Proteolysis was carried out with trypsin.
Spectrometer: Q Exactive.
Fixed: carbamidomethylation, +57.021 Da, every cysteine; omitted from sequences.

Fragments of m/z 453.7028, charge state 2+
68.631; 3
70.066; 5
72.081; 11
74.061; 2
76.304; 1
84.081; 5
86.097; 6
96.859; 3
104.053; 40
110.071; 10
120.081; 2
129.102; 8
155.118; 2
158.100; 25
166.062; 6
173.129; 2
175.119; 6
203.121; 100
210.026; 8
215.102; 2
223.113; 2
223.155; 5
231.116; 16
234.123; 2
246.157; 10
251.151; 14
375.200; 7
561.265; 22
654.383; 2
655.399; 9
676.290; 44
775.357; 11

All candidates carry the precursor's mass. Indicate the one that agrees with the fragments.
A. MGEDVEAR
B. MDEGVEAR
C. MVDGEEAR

Option C. The b and y ions that match come to 4 for A, 4 for B and 7 for C.

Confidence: very high
Annotation: 72.08 (V immonium), 104.05 (M immonium), 175.12 (y1), 203.12 (a2), 215.10 (internal-VD), 231.12 (b2), 246.16 (y2), 375.20 (y3), 561.27 (y5), 676.29 (y6), 775.36 (y7)